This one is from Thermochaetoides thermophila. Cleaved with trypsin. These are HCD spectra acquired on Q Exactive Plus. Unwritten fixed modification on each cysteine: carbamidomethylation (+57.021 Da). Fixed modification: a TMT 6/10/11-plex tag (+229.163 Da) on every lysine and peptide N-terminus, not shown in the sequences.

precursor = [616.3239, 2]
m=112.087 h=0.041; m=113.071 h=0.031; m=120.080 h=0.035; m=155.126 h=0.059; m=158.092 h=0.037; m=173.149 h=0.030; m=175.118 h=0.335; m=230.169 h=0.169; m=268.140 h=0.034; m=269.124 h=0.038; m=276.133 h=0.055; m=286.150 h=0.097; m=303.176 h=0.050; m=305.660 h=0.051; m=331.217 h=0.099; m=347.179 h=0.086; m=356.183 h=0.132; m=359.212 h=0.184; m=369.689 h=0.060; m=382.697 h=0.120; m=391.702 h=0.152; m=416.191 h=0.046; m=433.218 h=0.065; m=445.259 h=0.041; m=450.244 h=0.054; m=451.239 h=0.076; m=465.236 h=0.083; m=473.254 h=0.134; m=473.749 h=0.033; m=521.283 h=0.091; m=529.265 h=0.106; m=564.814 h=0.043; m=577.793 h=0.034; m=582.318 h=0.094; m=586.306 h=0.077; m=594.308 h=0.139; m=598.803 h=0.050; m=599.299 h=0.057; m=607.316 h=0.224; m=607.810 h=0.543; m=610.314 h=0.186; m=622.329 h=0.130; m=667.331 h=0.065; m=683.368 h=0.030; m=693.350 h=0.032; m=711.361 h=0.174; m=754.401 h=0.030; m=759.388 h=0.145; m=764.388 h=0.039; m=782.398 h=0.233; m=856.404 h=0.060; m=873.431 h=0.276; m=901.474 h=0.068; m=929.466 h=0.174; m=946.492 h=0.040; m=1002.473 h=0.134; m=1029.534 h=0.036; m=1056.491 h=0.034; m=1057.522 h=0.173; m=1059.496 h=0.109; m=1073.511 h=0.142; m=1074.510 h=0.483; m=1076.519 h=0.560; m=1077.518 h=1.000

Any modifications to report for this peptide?
No, there is none to report.

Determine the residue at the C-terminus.
Arginine (R).

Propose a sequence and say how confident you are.
1) ENHTAFQR	near certain

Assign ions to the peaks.
112.09 is imm(R-NH3) | 120.08 is imm(F) | 158.09 is y1-NH3 | 175.12 is y1 | 230.17 is whole tag | 276.13 is FQ internal | 286.15 is y2-NH3 | 303.18 is y2 | 331.22 is a1 | 347.18 is b4-H2O(2+) | 356.18 is b4(2+) | 359.21 is b1 | 382.70 is b5-H2O(2+) | 391.70 is b5(2+) | 433.22 is y3-NH3 | 445.26 is a2 | 450.24 is y3 | 465.24 is b6(2+) | 473.25 is b2 | 521.28 is y4 | 529.27 is b7(2+) | 582.32 is a3 | 607.32 is parent-H2O(2+) | 607.81 is parent-NH3(2+) | 610.31 is b3 | 622.33 is y5 | 683.37 is a4 | 693.35 is b4-H2O | 711.36 is b4 | 754.40 is a5 | 759.39 is y6 | 764.39 is b5-H2O | 782.40 is b5 | 856.40 is y7-NH3 | 873.43 is y7 | 901.47 is a6 | 929.47 is b6 | 1029.53 is a7 | 1057.52 is b7